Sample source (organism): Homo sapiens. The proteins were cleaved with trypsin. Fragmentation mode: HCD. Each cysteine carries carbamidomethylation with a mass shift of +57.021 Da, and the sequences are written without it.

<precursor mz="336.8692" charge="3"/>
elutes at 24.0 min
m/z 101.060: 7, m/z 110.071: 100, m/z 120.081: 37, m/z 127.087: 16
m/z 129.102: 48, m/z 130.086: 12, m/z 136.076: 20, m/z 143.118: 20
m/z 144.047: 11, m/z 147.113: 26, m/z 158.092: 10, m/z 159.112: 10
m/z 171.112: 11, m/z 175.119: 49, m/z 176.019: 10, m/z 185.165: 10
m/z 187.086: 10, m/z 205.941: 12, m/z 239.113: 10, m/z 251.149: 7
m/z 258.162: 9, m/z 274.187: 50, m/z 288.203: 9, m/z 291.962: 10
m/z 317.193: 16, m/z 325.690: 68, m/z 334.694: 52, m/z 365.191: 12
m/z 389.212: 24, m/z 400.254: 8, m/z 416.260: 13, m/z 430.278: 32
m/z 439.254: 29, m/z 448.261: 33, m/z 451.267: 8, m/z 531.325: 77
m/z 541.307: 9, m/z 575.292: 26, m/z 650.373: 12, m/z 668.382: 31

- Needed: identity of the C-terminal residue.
  That is arginine (R).

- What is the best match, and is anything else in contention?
  LGGIHTIAAR
Match confidence: 0.99

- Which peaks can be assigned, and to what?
  110.071 (immonium H), 143.118 (a2), 158.092 (y1-NH3), 171.112 (b2), 175.119 (y1), 239.113 (int(HT)), 251.149 (int(IH)), 317.193 (y3), 325.690 (y6-H2O²⁺), 334.694 (y6²⁺), 365.191 (int(GGIH)), 430.278 (y4), 439.254 (y9-H2O²⁺), 448.261 (y9²⁺), 531.325 (y5), 650.373 (y6-H2O), 668.382 (y6)

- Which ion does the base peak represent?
  The signal at m/z 110.071 is annotated immonium H: the immonium ion of histidine.